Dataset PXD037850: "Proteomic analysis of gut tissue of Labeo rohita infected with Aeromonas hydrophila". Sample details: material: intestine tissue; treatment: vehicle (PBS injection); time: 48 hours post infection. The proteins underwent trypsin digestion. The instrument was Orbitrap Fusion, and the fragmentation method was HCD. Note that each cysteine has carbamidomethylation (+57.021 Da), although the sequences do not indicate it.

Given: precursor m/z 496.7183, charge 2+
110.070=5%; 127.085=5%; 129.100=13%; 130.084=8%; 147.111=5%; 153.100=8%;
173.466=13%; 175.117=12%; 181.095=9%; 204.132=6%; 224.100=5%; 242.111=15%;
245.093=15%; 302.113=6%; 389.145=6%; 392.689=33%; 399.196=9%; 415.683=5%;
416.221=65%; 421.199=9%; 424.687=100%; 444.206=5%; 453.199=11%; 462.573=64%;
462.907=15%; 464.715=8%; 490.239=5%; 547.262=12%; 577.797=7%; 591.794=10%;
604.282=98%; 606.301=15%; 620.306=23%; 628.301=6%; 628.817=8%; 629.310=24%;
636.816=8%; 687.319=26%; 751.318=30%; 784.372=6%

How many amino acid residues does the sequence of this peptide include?
10 residues.

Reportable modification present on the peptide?
Yes: oxidation on M4 and oxidation on P7.

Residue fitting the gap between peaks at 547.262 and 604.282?
They sit 57.020 apart, and that matches glycine (G) (residue mass 57.021).

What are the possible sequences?
SGPM[Oxidation]GMP[Oxidation]GAR
Confidence: fairly high, 95%

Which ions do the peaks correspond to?
ion	m/z
y1	175.117
b3-18	224.100
b3	242.111
int PM[Oxidation]	245.093
int GPM[Oxidation]	302.113
b4	389.145
y8-64^2	392.689
y4-17	399.196
y4	416.221
y9-64^2	421.199
y8^2	424.687
y9^2	453.199
prec-64^2	464.715
y5	547.262
y6	604.282
y7-64	687.319
y7	751.318
y8-64	784.372

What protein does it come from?
Collagen alpha-2(I) chain (H4Q32_006144, A0ABQ8LQA5), residues 409 to 418 (shared; other genes: 2).

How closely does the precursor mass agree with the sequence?
The expected m/z is 496.7180, making the error +0.5 ppm.

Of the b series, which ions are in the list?
b3 and b4.